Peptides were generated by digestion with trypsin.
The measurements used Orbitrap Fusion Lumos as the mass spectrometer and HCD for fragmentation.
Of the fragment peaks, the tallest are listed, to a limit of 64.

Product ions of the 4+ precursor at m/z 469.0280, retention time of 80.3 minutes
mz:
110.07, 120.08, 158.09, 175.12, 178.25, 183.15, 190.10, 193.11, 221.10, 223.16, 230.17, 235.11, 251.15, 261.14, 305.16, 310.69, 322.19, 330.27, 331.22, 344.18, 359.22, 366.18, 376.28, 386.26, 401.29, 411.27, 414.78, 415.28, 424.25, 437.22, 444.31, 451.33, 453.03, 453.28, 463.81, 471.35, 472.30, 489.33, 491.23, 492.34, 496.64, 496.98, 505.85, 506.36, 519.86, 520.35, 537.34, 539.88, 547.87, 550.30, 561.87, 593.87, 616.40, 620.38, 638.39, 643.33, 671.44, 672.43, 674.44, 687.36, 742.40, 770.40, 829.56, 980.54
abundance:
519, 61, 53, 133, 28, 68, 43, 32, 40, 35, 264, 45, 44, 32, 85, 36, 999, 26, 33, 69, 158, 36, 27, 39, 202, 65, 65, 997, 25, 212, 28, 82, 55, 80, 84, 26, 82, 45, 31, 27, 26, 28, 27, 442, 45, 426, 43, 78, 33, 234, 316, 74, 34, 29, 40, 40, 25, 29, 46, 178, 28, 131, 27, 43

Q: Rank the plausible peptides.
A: [+229.1629]-ELK[+229.1629]PIM[+15.9949]HLDFR
Confidence in the match: high
Lower-ranked matches: none found

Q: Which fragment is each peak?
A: [(110.07, "imm(H)"), (120.08, "imm(F)"), (158.09, "y1-NH3+"), (175.12, "y1+"), (223.16, "int(HL-CO)"), (230.17, "cleaved tag"), (251.15, "int(HL)"), (305.16, "y2-NH3+"), (322.19, "y2+"), (331.22, "a1+"), (344.18, "y5++"), (359.22, "b1+"), (366.18, "int(HLD)"), (415.28, "b3++"), (437.22, "y3+"), (444.31, "a2+"), (453.03, "precursor-CH4SO++++"), (453.28, "precursor-CH4SO++++ isotope"), (463.81, "b4++"), (471.35, "int(LK[+229.1629])"), (472.30, "b2+"), (520.35, "b5++"), (550.30, "y4+"), (593.87, "b6++"), (687.36, "y5+"), (770.40, "y6-CH4SO+"), (829.56, "b3+"), (980.54, "y8-CH4SO+")]